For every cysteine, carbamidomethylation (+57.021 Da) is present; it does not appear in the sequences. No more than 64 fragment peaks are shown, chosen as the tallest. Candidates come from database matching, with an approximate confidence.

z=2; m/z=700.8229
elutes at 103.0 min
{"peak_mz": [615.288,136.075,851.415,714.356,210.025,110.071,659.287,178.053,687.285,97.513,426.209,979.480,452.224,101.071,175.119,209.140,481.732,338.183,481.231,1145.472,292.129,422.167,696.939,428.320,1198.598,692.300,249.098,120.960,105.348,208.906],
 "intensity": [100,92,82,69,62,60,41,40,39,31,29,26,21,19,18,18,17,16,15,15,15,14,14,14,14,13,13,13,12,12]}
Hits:
#1 [-17.0265]-QFYQHVYNYR (0.99)
Mods: cyclisation to pyroglutamate on the N-terminus
Precursor mass error: +0.2 ppm
Share of listed intensity explained: 67%
Bond coverage: 7 of 9
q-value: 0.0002
From protein: Putative thiosulfate sulfurtransferase, mitochondrial (C4B63_18g165, A0A2V2VMV5)
Protein positions: 154-163
Protein's organism: Trypanosoma cruzi
Observed mass: 1399.631 Da
Fragment annotation: 615.288 is y4; 136.075 is imm(Y); 851.415 is y6; 714.356 is y5; 110.071 is imm(H); 687.285 is b5; 426.209 is y6^2+; 979.480 is y7; 452.224 is y3; 101.071 is imm(Q); 175.119 is y1; 481.732 is y7-NH3^2+; 338.183 is y2; 292.129 is int. YQ; 422.167 is b3; 692.300 is prec-NH3^2+

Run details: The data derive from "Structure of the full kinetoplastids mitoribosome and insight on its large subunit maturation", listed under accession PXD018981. Species in the dataset: Leishmania tarentolae and Trypanosoma cruzi cruzi. Digestion: trypsin. Run on Q Exactive.